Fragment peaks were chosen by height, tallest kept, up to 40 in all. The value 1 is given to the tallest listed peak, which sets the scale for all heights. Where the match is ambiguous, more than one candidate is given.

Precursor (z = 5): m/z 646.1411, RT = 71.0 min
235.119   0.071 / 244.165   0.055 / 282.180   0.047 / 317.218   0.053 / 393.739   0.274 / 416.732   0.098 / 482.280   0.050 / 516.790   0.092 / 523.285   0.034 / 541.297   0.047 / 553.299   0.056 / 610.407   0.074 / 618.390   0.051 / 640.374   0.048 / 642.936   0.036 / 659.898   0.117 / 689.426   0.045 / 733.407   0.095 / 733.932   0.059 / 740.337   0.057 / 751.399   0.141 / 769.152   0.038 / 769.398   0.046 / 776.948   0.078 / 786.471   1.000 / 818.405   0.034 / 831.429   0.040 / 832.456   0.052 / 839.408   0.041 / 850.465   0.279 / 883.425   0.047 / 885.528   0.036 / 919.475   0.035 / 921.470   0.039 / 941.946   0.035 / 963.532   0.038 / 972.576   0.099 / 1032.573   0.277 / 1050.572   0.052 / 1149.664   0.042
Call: HPGSFDVVHVKDANGNSFATRLSNIFVIGK - 60%
Precursor neutral mass: 3225.669 Da
What each peak is: 235.119 [b2], 282.180 [y5++], 317.218 [y3], 659.898 [y12++], 740.337 [b7], 776.948 [y14++], 839.408 [b8], 972.576 [y9-H2O]

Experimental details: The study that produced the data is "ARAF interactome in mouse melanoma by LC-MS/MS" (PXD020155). The specimen is from Mus musculus. The sample: strain: NRAS-mutated mouse melanoma cells; material: cultured melanoma cells; medium: HAM F-12 with 10% fetal bovine serum; extract: anti-ARAF immunoprecipitation, on-bead tryptic digest. Digestion protease: trypsin. MS2 spectra: HCD, acquired on Q Exactive HF-X.